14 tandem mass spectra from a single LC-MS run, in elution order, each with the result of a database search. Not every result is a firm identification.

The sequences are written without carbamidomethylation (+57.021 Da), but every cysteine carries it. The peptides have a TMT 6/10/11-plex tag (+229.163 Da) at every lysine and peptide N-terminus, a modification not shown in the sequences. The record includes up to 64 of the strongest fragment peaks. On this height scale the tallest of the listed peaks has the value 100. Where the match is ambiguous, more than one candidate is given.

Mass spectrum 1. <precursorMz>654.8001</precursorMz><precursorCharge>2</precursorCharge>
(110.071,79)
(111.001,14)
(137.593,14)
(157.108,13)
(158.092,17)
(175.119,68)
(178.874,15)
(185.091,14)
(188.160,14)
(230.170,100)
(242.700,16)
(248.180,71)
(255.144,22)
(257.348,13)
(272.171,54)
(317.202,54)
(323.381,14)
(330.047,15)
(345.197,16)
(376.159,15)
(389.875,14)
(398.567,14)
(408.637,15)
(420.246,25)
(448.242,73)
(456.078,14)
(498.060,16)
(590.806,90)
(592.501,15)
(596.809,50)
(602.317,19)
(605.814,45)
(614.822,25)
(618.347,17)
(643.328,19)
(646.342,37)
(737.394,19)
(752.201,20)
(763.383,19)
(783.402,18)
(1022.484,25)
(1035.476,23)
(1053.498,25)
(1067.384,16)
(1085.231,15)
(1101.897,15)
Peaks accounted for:
175.12: y1 +R
272.17: y2 +P
317.20: b1 +S
448.24: b2 +M
646.34: b4 +PT
783.40: b5 +H
157.11: y1-H2O
158.09: y1-NH3
255.14: y2-NH3
763.38: y7-H3PO4
420.25: a2
618.35: a4
605.81: precursor-H3PO4 2+
110.07: Imm-H
230.17: tag ion
Putative peptide: SMPTHSS(ph)PR
Assignment confidence: 0.90
Next best: SMPTHS(ph)SPR (prob. 0.05)
The site of the modification is ambiguous.
Formula: C48[13C]4H87N15[15N]O19PS; Calculated mass: 1307.5896 Da; Error: -3.0 ppm; Residues whose order the peaks leave open: P3-T4, S6-S7

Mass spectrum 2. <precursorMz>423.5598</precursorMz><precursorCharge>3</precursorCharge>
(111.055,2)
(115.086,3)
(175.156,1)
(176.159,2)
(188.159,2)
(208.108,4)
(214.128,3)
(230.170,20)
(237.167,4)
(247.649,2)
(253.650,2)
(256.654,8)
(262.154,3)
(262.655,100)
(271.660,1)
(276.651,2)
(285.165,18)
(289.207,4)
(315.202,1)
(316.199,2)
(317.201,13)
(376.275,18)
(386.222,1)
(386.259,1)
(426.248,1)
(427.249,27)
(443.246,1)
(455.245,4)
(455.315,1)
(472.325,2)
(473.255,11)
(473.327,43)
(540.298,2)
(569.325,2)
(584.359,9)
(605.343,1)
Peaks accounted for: none
Putative peptide: unassigned

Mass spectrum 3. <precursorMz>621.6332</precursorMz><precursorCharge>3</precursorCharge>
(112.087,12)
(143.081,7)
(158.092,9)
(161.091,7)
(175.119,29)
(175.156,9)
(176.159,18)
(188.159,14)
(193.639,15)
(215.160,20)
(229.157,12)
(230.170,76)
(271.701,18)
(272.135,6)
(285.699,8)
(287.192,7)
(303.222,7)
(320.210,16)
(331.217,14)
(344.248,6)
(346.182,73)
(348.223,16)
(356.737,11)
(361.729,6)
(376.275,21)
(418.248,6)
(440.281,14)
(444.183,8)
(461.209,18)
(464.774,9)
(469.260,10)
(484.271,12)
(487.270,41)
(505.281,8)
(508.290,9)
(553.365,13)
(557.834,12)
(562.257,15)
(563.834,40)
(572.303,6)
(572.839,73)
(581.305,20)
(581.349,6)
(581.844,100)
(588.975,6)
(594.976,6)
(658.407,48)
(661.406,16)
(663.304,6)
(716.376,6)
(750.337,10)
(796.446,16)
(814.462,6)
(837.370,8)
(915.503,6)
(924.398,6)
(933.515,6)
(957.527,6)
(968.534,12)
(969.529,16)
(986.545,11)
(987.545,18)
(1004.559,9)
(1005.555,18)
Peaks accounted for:
175.12: y1 +R
346.18: y3 +GN
461.21: y4 +N(deam)
562.26: y5 +T
663.30: y6 +T
750.34: y7 +S
837.37: y8 +S
924.40: y9 +S
193.64: b1 2+ +R
229.16: b2 2+ +A
285.70: b3 2+ +L
158.09: y1-NH3
272.14: y2-NH3
444.18: y4-NH3
440.28: b2-NH3
553.37: b3-NH3
320.21: b4-H2O 2+
464.77: b7-H3PO4 2+
508.29: b8-H3PO4 2+
588.98: precursor-H3PO4 3+
112.09: Imm-R-NH3
230.17: tag ion
Putative peptide: RALST(ph)TSSSTTN(deam)GNR
Assignment confidence: 0.65
Next best: other (prob. 0.35)

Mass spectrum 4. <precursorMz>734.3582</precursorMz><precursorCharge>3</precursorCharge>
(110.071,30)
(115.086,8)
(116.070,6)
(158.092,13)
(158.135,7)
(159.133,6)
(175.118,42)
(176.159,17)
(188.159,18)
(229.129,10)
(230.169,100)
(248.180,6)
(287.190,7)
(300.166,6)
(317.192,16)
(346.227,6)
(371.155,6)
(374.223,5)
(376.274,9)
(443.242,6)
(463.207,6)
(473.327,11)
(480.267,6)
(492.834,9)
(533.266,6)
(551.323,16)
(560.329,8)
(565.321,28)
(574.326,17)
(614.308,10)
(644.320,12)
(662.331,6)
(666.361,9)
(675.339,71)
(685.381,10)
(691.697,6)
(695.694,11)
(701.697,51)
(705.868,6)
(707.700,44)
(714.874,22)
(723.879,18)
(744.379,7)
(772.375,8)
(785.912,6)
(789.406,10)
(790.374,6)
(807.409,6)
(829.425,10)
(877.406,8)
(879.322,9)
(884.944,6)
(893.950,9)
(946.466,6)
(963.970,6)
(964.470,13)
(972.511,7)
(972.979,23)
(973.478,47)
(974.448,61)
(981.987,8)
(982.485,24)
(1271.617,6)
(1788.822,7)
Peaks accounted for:
175.12: y1 +R
317.19: y3 +AA
533.27: y5 +SE
675.34: y7 +AA
790.37: y8 +D
974.45: y10 +PS
666.36: y11 2+ +K
287.19: b1 +G
374.22: b2 +S
614.31: b9 2+
158.09: y1-NH3
229.13: y2-NH3
300.17: y3-NH3
443.24: b3-H2O
644.32: b6-H3PO4
772.38: b8-H3PO4
565.32: b9-H3PO4 2+
714.87: b12-H3PO4 2+
785.91: b14-H3PO4 2+
829.43: b15-H3PO4 2+
893.95: b16-H3PO4 2+
346.23: a2
701.70: precursor-H3PO4 3+
371.16: internal-PSDA
230.17: tag ion
Putative peptide: GSSGGS(ph)GAKPSDAASEAAR
Assignment confidence: 0.55
Next best: GSS(ph)GGSGAKPSDAASEAAR (prob. 0.40)
The site of the modification is ambiguous.

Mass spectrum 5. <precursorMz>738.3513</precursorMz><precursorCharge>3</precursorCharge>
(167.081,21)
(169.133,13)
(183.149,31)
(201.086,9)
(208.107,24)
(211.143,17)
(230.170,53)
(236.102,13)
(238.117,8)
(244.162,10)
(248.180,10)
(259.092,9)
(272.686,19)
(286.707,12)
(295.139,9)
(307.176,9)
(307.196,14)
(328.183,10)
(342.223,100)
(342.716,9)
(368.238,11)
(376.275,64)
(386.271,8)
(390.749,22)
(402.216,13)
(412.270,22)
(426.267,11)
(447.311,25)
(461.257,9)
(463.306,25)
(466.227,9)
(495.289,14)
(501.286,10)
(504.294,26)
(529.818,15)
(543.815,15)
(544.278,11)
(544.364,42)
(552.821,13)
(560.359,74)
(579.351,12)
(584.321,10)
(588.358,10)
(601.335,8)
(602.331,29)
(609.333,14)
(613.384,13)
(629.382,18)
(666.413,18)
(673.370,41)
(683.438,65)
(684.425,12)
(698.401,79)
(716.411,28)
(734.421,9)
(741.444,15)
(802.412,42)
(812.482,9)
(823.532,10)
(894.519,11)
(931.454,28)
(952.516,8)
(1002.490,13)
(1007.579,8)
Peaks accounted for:
376.28: y1 +K
463.31: y2 +S
560.36: y3 +P
386.27: b1 +R
244.16: b2 2+ +T
629.38: y4-H3PO4
716.41: y5-H3PO4
683.44: b4-H3PO4
342.22: b4-H3PO4 2+
390.75: b5-H3PO4 2+
426.27: b6-H3PO4 2+
230.17: tag ion
Putative peptide: RTLT(ph)PASS(ph)PVSS(ph)PSK
Assignment confidence: 0.45
Next best: RTLT(ph)PAS(ph)SPVSS(ph)PSK (prob. 0.10); RTLT(ph)PAS(ph)S(ph)PVSSPSK (prob. 0.10); other (prob. 0.35)
The site of the modification is ambiguous.

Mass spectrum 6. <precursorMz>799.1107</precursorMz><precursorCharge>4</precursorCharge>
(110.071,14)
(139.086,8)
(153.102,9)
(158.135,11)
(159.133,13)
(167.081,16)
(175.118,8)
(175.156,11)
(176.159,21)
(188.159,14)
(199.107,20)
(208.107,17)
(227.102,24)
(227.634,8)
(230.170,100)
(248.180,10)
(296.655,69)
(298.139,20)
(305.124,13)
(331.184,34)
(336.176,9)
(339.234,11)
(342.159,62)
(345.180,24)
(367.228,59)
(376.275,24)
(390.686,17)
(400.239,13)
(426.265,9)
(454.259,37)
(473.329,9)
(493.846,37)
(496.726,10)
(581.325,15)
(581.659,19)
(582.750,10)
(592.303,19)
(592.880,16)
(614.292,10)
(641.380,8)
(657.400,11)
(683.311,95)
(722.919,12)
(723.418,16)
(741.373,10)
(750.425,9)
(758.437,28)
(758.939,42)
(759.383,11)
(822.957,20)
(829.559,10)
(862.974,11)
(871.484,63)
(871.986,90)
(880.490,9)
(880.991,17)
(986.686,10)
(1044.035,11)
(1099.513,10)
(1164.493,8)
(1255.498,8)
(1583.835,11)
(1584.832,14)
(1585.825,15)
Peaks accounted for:
376.28: y1 +K
986.69: y4 +PRK
493.85: y4 2+
367.23: b1 +H
454.26: b2 +S
227.63: b2 2+
614.29: b3 +C
592.88: y6-H3PO4 2+
657.40: y7-H3PO4 2+
722.92: y8-H3PO4 2+
758.44: y9-H3PO4 2+
822.96: y10-H3PO4 2+
871.48: y11-H3PO4 2+
683.31: b4-H3PO4
342.16: b4-H3PO4 2+
390.69: b5-H3PO4 2+
1255.50: b10-H3PO4
339.23: a1
426.27: a2
298.14: internal-PEA
110.07: Imm-H
230.17: tag ion
723.42: y8-H3PO4 2+ M+1
758.94: y9-H3PO4 2+ M+1
871.99: y11-H3PO4 2+ M+1
Putative peptide: HSCS(ph)PMGDGDPEAMEES(ph)PRKK with an M+1 precursor
Assignment confidence: 0.99
Formula: C117[13C]12H211N32[15N]3O48P2S3; Calculated mass: 3191.4097 Da; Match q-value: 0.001; Residues whose order the peaks leave open: S4-S17, P18-K20

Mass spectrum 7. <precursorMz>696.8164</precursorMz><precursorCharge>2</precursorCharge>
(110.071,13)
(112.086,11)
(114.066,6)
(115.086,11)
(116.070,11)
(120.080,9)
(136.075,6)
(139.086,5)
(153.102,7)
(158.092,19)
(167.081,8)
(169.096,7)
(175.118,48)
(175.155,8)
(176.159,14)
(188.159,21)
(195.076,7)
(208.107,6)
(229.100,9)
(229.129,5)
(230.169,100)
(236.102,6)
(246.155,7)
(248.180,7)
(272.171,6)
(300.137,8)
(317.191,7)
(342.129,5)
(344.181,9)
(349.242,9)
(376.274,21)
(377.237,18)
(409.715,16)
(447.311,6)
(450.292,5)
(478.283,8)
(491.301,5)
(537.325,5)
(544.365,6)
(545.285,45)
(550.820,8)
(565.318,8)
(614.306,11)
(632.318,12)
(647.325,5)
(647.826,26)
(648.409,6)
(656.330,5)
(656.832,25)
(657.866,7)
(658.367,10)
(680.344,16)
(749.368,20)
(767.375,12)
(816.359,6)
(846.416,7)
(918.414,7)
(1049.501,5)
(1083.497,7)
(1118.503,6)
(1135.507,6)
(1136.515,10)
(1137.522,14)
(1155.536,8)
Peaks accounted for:
175.12: y1 +R
246.16: y2 +A
317.19: y3 +A
545.29: y5 +PM
377.24: b1 +F
478.28: b2 +T
565.32: b3 +S
680.34: b4 +D
158.09: y1-NH3
229.13: y2-NH3
614.31: y6-H3PO4
816.36: y8-H3PO4
749.37: b5-H3PO4
846.42: b6-H3PO4
349.24: a1
450.29: a2
537.33: a3
647.33: precursor-H3PO4 2+
300.14: internal-PMA
112.09: Imm-R-NH3
120.08: Imm-F
230.17: tag ion
647.83: precursor-H3PO4 2+ M+1
Putative peptide: FTSDS(ph)PMAAR with an M+1 precursor
Assignment confidence: 0.99
Formula: C53[13C]4H92N14[15N]O21PS; Calculated mass: 1390.6155 Da; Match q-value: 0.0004; Residues whose order the peaks leave open: P6-M7

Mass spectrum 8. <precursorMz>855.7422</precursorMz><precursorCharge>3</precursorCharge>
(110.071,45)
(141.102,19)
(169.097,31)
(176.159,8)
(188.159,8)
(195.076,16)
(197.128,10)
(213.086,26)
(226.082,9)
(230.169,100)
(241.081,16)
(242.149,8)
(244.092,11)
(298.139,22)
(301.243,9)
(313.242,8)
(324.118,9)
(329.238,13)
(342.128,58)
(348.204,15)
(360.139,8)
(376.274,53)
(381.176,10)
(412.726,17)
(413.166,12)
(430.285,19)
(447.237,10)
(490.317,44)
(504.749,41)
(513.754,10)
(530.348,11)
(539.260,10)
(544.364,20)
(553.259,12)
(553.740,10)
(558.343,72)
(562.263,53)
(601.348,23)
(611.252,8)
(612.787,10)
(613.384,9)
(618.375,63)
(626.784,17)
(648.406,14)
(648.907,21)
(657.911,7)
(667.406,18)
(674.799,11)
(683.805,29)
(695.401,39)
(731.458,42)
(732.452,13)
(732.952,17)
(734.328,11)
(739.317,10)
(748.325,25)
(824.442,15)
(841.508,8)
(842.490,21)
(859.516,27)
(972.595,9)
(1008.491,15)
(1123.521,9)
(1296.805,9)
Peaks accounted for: none
Putative peptide: none found

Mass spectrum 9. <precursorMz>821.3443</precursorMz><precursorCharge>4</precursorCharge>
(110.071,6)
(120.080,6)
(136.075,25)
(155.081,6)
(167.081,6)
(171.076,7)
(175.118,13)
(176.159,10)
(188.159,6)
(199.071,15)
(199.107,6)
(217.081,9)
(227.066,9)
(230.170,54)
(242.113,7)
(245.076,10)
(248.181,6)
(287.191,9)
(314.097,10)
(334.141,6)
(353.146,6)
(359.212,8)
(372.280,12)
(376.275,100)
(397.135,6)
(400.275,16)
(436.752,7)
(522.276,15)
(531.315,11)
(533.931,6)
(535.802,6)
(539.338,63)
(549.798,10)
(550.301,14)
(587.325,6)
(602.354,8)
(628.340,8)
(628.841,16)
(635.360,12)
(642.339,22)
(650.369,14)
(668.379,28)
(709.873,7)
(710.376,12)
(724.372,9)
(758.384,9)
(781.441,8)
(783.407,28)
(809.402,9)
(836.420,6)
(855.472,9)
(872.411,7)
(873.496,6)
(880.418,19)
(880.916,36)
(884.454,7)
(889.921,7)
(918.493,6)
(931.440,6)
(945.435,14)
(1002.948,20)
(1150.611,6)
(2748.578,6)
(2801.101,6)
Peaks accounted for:
376.28: y1 +K
539.34: y2 +Y
668.38: y3 +E
783.41: y4 +D
884.45: y5 +T
287.19: b1 +G
400.28: b2 +L
531.32: b3 +M
602.35: b4 +A
436.75: b7 2+ +GGR
549.80: b9 2+ +PE
642.34: b11 2+ +GQ
650.37: y3-H2O
855.47: b7-NH3
758.38: b13-H3PO4 2+
880.42: b15-H3PO4 2+
372.28: a2
199.07: internal-DT-H2O
217.08: internal-DT
227.07: internal-ED-H2O
245.08: internal-ED
136.08: Imm-Y
230.17: tag ion
550.30: b9 2+ M+1
880.92: b15-H3PO4 2+ M+1
Putative peptide: GLMAGGRPEGQYS(ph)EDEDT(ph)DTDEYK with an M+1 precursor
Assignment confidence: 0.95
Formula: C125[13C]8H205N31[15N]2O57P2S; Calculated mass: 3280.3562 Da; Residues whose order the peaks leave open: G5-R7, P8-E9, G10-Q11, Y12-D19

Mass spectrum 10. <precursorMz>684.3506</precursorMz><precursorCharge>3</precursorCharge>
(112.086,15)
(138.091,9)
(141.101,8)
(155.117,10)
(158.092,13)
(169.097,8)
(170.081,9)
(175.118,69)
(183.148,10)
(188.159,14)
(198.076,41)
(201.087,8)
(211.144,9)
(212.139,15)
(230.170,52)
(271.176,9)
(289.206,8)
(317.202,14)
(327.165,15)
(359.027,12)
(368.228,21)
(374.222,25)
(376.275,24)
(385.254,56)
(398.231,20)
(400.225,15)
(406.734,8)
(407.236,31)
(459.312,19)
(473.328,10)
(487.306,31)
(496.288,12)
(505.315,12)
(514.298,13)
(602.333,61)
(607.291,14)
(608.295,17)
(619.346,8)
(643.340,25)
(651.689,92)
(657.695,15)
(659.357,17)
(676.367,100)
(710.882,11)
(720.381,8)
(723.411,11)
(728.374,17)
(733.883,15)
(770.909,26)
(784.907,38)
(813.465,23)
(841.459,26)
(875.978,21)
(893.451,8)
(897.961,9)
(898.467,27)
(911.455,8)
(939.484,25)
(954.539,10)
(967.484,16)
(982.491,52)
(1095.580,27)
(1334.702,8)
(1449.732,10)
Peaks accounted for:
175.12: y1 +R
385.25: y3 +PL
514.30: y4 +E
643.34: y5 +E
400.23: y6 2+ +R
317.20: b1 +S
374.22: b2 +G
487.31: b3 +L
602.33: b4 +N(deam)
659.36: b5 +G
158.09: y1-NH3
271.18: y2-NH3
368.23: y3-NH3
496.29: y4-H2O
911.46: y7-NH3
982.49: y8-NH3
1095.58: y9-NH3
676.37: y12-H3PO4 2+
733.88: y13-H3PO4 2+
728.37: b6-H3PO4
841.46: b7-H3PO4
954.54: b8-H3PO4
720.38: b12-H3PO4 2+
784.91: b13-H3PO4 2+
289.21: a1
459.31: a3
651.69: precursor-H3PO4 3+
183.15: internal-PL-CO
201.09: internal-AE
211.14: internal-PL
112.09: Imm-R-NH3
230.17: tag ion
Putative peptide: SGLN(deam)GS(ph)ILAEREEPLR
Assignment confidence: 0.90
Formula: C81[13C]4H145N23[15N]O32P; Calculated mass: 2050.0299 Da; Error: +0.0 ppm; Residues whose order the peaks leave open: S6-E10, P14-L15

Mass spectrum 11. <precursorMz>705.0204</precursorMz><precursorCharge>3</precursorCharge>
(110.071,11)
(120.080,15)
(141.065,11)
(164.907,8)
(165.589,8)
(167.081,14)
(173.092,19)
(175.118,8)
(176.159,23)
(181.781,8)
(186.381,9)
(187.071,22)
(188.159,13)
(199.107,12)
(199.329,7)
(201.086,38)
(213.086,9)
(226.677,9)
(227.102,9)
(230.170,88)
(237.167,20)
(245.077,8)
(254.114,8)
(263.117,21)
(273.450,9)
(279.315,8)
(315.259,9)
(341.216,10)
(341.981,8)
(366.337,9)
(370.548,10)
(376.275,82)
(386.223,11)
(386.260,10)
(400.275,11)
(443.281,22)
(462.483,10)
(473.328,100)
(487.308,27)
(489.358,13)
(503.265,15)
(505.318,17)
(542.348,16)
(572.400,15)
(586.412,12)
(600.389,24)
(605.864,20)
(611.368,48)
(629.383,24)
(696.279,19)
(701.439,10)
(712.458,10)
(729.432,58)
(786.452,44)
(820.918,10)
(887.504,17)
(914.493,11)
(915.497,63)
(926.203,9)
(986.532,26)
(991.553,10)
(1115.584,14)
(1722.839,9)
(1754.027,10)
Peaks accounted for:
376.28: y1 +K
473.33: y2 +P
237.17: y2 2+
400.28: b2 +LG
487.31: b3 +S
600.39: b4 +L
729.43: b5 +E
786.45: b6 +G
915.50: b7 +E
986.53: b8 +A
1115.58: b9 +E
542.35: y3-H3PO4
629.38: y4-H3PO4
315.26: a1
572.40: a4
701.44: a5
887.50: a7
173.09: internal-EA-CO
187.07: internal-EG
201.09: internal-EA
230.17: tag ion
Putative peptide: LGSLEGEAEAEASS(ph)PK
Assignment confidence: 0.95
Formula: C81[13C]8H148N19[15N]2O35P; Calculated mass: 2112.0393 Da; Error: +0.0 ppm; Residues whose order the peaks leave open: L1-G2, A10-S14

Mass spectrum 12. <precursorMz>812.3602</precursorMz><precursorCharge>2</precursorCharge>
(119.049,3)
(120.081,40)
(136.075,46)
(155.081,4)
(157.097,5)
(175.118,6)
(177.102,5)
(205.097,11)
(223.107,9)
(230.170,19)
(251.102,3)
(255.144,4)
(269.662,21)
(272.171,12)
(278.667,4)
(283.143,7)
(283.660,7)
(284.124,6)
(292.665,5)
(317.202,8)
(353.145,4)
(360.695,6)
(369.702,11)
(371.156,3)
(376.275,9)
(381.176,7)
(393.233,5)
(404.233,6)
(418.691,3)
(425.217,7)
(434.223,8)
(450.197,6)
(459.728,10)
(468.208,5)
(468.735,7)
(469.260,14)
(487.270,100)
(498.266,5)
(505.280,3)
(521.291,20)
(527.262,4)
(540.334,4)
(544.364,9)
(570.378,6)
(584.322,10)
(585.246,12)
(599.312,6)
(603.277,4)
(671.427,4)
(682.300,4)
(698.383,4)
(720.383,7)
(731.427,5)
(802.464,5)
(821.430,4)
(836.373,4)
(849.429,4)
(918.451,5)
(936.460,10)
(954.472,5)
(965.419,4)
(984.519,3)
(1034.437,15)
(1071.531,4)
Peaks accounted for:
317.20: b1 +S
404.23: b2 +S
585.25: b3 +T(ph)
682.30: b4 +P
836.37: b6 +PG
965.42: b7 +E
487.27: b3-H3PO4
584.32: b4-H3PO4
954.47: b8-H3PO4
1034.44: b8-H2O
155.08: internal-PG
157.10: internal-GV
177.10: internal-FG-CO
205.10: internal-FG
223.11: internal-SY-CO
251.10: internal-SY
284.12: internal-PGE
371.16: internal-PGES
381.18: internal-PPGE
468.21: internal-PPGES
120.08: Imm-F
136.08: Imm-Y
230.17: tag ion
Putative peptide: SST(ph)PPGESYFGVS
Assignment confidence: 0.95
Formula: C66[13C]4H104N14[15N]O27P; Calculated mass: 1622.7068 Da; Error: -0.6 ppm; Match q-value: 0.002; Residues whose order the peaks leave open: P5-G6, S8-S13

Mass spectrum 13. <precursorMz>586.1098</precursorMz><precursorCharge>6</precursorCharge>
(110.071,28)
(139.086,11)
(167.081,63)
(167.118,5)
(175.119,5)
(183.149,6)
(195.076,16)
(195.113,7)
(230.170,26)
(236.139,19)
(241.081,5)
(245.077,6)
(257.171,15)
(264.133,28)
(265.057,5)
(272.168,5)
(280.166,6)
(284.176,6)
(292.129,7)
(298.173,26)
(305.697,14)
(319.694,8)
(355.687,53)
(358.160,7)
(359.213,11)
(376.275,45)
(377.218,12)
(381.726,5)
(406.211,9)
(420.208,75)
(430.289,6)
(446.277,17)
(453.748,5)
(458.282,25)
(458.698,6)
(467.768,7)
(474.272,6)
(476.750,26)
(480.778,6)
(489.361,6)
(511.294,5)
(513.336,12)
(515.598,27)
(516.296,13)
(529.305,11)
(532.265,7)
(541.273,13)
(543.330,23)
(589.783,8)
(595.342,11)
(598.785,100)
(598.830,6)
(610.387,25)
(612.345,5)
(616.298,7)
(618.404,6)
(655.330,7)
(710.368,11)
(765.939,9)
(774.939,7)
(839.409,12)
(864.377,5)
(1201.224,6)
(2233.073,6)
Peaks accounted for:
376.28: y1 +K
513.34: y2 +H
257.17: y2 2+
610.39: y3 +P
305.70: y3 2+
864.38: y12 2+
359.21: b1 +E
458.28: b2 +V
595.34: b3 +H
298.17: b3 2+
710.37: b4 +D
355.69: b4 2+
839.41: b5 +E
420.21: b5 2+
476.75: b6 2+ +L
541.27: b7 2+ +E
598.79: b8 2+ +D
655.33: b9 2+ +L
532.27: b7-H2O 2+
589.78: b8-H2O 2+
430.29: a2
167.12: internal-PP-CO
195.11: internal-PP
245.08: internal-DE
265.06: internal-S(ph)P
358.16: internal-DEL
110.07: Imm-H
230.17: tag ion
Putative peptide: EVHDELEDLPSPPPPLS(ph)PPPTT(ph)S(ph)PHK
Assignment confidence: 0.25
Next best: EVHDELEDLPSPPPPLS(ph)PPPT(ph)TS(ph)PHK (prob. 0.20); EVHDELEDLPS(ph)PPPPLS(ph)PPPTTS(ph)PHK (prob. 0.20); EVHDELEDLPS(ph)PPPPLS(ph)PPPT(ph)TSPHK (prob. 0.05); other (prob. 0.30)
The site of the modification is ambiguous.

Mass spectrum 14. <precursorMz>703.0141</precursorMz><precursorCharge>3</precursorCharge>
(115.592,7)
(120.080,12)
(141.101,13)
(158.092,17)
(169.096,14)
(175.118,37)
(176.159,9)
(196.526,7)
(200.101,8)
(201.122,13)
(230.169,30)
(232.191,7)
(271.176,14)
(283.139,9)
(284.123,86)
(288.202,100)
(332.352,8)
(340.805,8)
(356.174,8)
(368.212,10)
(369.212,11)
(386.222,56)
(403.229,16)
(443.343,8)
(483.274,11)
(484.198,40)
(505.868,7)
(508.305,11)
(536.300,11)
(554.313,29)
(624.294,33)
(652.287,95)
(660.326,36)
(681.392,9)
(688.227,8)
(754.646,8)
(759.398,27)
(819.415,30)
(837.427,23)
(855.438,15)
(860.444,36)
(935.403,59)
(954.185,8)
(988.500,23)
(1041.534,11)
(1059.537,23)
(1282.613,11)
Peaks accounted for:
175.12: y1 +R
288.20: y2 +L
403.23: y3 +D
660.33: y5 +QE
759.40: y6 +V
860.44: y7 +T
988.50: y8 +Q
1059.54: y9 +A
484.20: b2 +SS(ph)
652.29: b4 +PA
935.40: b7 +PAD
158.09: y1-NH3
271.18: y2-NH3
1041.53: y9-H2O
386.22: b2-H3PO4
483.27: b3-H3PO4
554.31: b4-H3PO4
837.43: b7-H3PO4
624.29: a4
141.10: internal-PA-CO
169.10: internal-PA
200.10: internal-AQ
201.12: internal-TV
284.12: internal-PAD
230.17: tag ion
Putative peptide: SS(ph)PAPADIAQTVQEDLR
Assignment confidence: 0.85
Next best: S(ph)SPAPADIAQTVQEDLR (prob. 0.10)
The site of the modification is ambiguous.
Formula: C83[13C]4H145N23[15N]O34P; Calculated mass: 2106.0197 Da; Error: +0.4 ppm; Residues whose order the peaks leave open: S1-S2, P3-A4, P5-D7, Q13-E14

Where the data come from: The sample is from Homo sapiens. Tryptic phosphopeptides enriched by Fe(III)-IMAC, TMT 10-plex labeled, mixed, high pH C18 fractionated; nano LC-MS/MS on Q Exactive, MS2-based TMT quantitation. Recorded for this sample: material: biliary tract cancer cells; strain: KKU-055; time: 30 min; extract: Fe(III)-IMAC phosphopeptide enrichment. Proteolytic enzyme: trypsin. Instrument: Q Exactive.